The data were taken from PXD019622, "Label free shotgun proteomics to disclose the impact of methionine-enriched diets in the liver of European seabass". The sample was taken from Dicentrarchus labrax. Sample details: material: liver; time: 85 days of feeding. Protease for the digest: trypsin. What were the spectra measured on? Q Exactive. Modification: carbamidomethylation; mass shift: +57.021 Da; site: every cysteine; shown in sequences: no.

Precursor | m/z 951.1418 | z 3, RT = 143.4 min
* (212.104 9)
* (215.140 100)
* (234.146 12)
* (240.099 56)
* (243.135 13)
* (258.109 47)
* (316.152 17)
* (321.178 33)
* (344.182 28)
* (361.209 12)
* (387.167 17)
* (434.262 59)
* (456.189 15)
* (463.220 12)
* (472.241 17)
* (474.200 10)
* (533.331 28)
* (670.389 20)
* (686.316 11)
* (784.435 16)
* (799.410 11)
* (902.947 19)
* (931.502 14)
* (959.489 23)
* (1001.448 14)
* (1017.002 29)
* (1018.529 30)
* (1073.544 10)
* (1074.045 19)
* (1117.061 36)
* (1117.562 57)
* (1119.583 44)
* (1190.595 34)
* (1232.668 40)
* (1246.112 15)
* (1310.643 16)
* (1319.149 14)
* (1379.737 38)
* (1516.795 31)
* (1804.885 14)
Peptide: TIEQFSLDICQHFLTSFNHVLSSK [99%]
PTMs: only the fixed ones
Formula: C128H195N33O39S
Precursor mass error: +0.9 ppm
Intensity explained: 90%
Backbone bonds with an ion: 20 of 23
Source protein: Uricase (uox, A0A8C4IAE6)
Position in protein: 81-104
Organism: Dicentrarchus labrax
Order not shown by the fragments: T1-I2, C10-Q11, S23-K24
Fragment annotation: 215.14 [b2], 434.26 [y4], 1117.56 [y19^2+i], 240.10 [internal EQ-18], 258.11 [internal EQ], 1119.58 [y10], 1232.67 [y11], 1379.74 [y12], 1117.06 [y19^2], 1190.60 [y20^2], 321.18 [y3], 1516.80 [y13], 1018.53 [y9], 1017.00 [y17^2], 533.33 [y5], 344.18 [b3], 959.49 [y16^2], 670.39 [y6], 1074.05 [y18^2+i], 902.95 [y15^2], 316.15 [internal SLD], 472.24 [b4], 784.44 [y7], 1310.64 [y22-17^2], 1246.11 [y21-17^2], 1319.15 [y22^2], 931.50 [y8], 1804.89 [y15], 243.14 [internal IE], 463.22 [internal FSLD], 234.15 [y2], 1073.54 [y18^2]